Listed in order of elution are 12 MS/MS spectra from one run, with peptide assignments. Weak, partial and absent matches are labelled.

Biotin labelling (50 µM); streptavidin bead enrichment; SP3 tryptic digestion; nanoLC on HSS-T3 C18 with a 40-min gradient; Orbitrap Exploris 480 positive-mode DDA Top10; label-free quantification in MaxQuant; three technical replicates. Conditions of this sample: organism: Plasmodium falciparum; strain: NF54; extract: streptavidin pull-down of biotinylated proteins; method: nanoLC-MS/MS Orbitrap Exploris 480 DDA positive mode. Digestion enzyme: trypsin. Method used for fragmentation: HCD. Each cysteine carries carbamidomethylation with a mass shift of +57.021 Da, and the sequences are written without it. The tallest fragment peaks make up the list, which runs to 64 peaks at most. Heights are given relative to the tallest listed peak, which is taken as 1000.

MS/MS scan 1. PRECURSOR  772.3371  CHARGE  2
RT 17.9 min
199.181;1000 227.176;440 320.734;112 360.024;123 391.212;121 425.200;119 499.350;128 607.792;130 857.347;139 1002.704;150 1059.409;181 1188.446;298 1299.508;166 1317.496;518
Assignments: 199.18 a2, 227.18 b2, 425.20 y3, 857.35 y7, 1059.41 y9, 1188.45 y10, 1317.50 y11
Top hit: IIEESDESTDYDK (good)

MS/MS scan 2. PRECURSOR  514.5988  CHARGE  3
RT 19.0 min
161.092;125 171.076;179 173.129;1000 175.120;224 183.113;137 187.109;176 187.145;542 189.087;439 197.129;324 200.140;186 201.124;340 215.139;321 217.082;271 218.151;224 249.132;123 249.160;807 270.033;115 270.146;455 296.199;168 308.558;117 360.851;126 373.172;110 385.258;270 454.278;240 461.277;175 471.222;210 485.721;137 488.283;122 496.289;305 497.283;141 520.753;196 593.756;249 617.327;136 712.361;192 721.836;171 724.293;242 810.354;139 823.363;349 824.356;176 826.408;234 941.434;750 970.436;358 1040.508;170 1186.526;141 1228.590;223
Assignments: 187.15 a2, 197.13 b2-H2O, 200.14 y2-H2O, 201.12 y2-NH3, 215.14 b2, 218.15 y2, 296.20 b3-H2O, 454.28 y4, 471.22 y8^2, 520.75 y9^2, 712.36 y6, 826.41 y7, 941.43 y8, 1040.51 y9, 1228.59 y11
Top hit: ITVSTVN(+0.98)NEEHVAK (good)

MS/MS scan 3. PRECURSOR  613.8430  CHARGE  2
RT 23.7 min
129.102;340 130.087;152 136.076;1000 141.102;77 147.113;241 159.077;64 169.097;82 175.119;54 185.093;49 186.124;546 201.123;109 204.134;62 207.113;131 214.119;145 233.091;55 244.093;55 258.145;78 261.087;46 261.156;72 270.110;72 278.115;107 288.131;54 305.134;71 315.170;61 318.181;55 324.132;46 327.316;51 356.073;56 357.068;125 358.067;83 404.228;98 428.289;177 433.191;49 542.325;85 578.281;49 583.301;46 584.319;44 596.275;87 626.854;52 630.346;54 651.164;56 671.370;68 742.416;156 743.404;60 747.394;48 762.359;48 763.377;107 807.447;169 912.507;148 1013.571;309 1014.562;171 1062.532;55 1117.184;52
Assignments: 129.10 y1-H2O, 130.09 y1-NH3, 147.11 y1, 186.12 a2, 214.12 b2, 258.15 internal VTG, 315.17 b3, 428.29 y4, 542.33 y5, 671.37 y6, 742.42 y7, 912.51 y9, 1013.57 y10
Top hit: NVTGIAENPALK (firm)

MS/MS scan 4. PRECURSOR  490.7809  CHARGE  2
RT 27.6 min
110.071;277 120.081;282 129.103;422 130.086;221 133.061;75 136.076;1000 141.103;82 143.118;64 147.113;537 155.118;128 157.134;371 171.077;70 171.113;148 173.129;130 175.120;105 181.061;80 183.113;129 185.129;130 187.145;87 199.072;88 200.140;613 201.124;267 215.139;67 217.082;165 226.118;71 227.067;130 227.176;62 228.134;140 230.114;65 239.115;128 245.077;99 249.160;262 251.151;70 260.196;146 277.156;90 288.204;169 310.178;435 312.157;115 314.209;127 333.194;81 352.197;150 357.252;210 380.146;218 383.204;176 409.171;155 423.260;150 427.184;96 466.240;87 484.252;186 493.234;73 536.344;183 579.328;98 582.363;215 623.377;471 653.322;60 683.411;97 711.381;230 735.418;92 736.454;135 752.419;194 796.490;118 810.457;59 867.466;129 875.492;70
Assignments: 110.07 imm. H, 133.06 y1, 143.12 a2, 171.11 b2, 228.13 y2-H2O, 383.20 y3, 466.24 y4-H2O, 484.25 y4, 579.33 y5-H2O, 711.38 y6, 735.42 b7, 810.46 y7, 867.47 y8
Top hit: LGVNITHLN (good)

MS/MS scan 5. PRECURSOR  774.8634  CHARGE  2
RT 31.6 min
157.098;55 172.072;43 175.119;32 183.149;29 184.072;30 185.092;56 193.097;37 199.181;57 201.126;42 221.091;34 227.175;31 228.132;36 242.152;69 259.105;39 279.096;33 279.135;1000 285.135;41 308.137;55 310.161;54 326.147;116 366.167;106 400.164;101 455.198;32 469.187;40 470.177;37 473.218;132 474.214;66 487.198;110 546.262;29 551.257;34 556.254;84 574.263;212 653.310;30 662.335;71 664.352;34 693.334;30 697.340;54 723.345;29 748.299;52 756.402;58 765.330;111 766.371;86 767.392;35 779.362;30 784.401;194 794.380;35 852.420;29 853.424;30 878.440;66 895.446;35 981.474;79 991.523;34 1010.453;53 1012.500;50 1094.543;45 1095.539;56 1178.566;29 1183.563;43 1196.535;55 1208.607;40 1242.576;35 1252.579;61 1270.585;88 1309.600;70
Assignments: 157.10 internal SP-CO, 172.07 internal GN, 185.09 internal SP, 259.11 internal GNS, 279.14 y2, 285.14 internal HF, 308.14 b3-H2O, 326.15 b3, 366.17 y3, 400.16 internal PMGN, 473.22 b4, 487.20 internal PMGNS, 556.25 b5-H2O, 574.26 b5, 653.31 b6-H2O, 748.30 y7-NH3, 756.40 a7, 765.33 y7, 784.40 b7, 1012.50 b9, 1183.56 b11, 1252.58 b12-H2O, 1270.59 b12
Top hit: TSHFTPLPMGNSPY (firm)

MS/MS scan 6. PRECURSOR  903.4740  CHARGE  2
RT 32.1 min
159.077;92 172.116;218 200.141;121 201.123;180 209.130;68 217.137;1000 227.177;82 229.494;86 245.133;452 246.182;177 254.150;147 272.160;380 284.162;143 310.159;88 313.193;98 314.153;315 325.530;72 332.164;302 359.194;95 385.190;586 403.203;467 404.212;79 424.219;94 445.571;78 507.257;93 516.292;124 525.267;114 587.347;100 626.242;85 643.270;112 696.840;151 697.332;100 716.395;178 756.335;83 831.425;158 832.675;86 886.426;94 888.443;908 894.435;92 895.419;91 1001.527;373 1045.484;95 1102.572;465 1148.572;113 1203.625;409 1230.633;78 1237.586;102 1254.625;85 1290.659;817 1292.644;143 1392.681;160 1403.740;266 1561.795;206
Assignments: 159.08 internal SA, 201.12 internal IS, 217.14 a2, 245.13 b2, 246.18 y2, 254.15 internal ISA-H2O, 272.16 internal ISA, 314.15 b3-H2O, 332.16 b3, 359.19 internal SALS, 385.19 b4-H2O, 403.20 b4, 516.29 b5, 587.35 y5, 716.40 y6, 831.43 y7, 888.44 y8, 1001.53 y9, 1102.57 y10, 1203.63 y11, 1290.66 y12, 1403.74 y13, 1561.80 y15
Top hit: MISALSTTIGDENNIVK (firm)

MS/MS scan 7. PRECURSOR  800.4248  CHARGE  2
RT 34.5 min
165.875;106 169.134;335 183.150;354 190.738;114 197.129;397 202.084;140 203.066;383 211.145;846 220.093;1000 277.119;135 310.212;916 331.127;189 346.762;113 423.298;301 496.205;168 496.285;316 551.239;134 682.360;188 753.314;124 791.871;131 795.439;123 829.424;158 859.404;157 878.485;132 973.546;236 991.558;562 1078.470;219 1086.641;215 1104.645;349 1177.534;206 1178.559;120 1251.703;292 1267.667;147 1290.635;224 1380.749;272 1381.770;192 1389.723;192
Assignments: 169.13 internal PV-CO, 183.15 a2, 197.13 internal PV, 202.08 y2-H2O, 203.07 y2-NH3, 211.15 b2, 220.09 y2, 277.12 internal FE, 310.21 b3, 331.13 y3-H2O, 423.30 b4, 496.21 y4, 496.29 b10^2, 973.55 b10-H2O, 991.56 b10, 1078.47 y10, 1086.64 b11-H2O, 1104.65 b11, 1177.53 y11, 1251.70 b12, 1290.64 y12, 1380.75 b13, 1389.72 y13
Top hit: LPVLVTSHGSIFESN (firm)

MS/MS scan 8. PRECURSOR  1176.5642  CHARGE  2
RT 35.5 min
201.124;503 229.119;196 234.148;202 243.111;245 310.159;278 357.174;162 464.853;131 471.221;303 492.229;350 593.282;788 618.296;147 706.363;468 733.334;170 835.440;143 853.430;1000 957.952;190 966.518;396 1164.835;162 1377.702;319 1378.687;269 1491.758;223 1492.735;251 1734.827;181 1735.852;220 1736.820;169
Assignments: 201.12 a2, 229.12 b2, 234.15 y2, 243.11 internal QN, 357.17 b3, 471.22 b4, 492.23 y4, 593.28 y5, 618.30 b5, 706.36 y6, 853.43 y7, 966.52 y8, 1377.70 y10, 1491.76 y11, 1734.83 y13
Top hit: DIQNFDQNGK(+226.08)IFLTEESK (good)

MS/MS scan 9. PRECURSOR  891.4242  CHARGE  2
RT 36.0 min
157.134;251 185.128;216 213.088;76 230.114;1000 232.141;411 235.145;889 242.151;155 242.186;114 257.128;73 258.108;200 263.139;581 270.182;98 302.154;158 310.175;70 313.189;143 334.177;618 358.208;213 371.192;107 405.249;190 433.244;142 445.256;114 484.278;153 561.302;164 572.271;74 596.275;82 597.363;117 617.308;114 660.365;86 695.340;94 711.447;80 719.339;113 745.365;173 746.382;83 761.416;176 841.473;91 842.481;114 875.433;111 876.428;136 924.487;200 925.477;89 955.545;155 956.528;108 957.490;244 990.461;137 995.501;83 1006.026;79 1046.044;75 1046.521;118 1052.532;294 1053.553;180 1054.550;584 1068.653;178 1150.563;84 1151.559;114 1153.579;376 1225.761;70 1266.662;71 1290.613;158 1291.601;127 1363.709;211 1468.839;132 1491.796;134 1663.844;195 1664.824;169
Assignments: 302.15 b3-H2O, 310.18 y2, 572.27 y4, 719.34 y5, 875.43 y7, 990.46 y8, 1290.61 y11
Top hit: FTATASNVDGVFDFYK (fair)

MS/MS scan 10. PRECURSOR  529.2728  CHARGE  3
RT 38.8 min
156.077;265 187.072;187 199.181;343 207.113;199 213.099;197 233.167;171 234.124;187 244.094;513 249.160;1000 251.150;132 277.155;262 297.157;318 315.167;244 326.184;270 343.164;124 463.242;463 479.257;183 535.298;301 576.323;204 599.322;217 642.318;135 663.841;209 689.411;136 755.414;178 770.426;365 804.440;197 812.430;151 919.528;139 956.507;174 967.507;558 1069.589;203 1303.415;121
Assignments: 156.08 y1, 187.07 internal AD, 213.10 y2, 244.09 internal ADG, 249.16 a2, 251.15 internal LH, 277.16 b2, 326.18 y3, 343.16 internal ADGV, 463.24 y4, 576.32 y5, 689.41 y6, 804.44 y7, 967.51 y8
Top hit: IYADGVYDLLHLGH (firm)

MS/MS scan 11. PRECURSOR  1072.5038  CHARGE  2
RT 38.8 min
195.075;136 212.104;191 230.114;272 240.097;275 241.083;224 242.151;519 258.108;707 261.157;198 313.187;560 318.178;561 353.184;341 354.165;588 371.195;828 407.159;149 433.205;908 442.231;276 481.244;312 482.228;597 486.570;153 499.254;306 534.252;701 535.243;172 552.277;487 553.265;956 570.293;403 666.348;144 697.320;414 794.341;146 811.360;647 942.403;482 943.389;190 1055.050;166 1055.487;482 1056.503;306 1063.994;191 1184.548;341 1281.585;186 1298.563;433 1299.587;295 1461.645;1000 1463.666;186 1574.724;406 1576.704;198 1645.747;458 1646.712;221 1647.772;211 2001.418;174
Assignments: 230.11 a2, 240.10 b2-H2O, 241.08 b2-NH3, 242.15 internal LQ, 258.11 b2, 261.16 y2, 313.19 internal LQA, 318.18 y3, 353.18 b3-H2O, 354.17 b3-NH3, 371.20 b3, 407.16 internal YNE, 433.21 y4, 442.23 internal ELQA, 481.24 b4-H2O, 482.23 b4-NH3, 499.25 b4, 534.25 y5, 552.28 b5-H2O, 553.27 b5-NH3, 570.29 b5, 666.35 b6-NH3, 697.32 y6, 794.34 y7-NH3, 811.36 y7, 942.40 y8, 1055.49 y9, 1063.99 p-NH3^2, 1184.55 y10, 1298.56 y11, 1461.65 y12, 1574.72 y13, 1645.75 y14
Top hit: QELQAIYNELMNYTN(+0.98)GNK (firm)

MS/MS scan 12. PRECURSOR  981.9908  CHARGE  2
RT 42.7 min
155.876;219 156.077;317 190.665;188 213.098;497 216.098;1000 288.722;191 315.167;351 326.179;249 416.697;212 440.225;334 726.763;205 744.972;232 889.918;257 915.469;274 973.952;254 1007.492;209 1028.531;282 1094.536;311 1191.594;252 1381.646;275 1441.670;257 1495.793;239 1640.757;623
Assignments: 156.08 y1, 213.10 y2, 216.10 b2, 315.17 b3, 326.18 y3, 440.23 y4, 915.47 y8
Top hit: TNVDDINYLNTFLNIGH (good)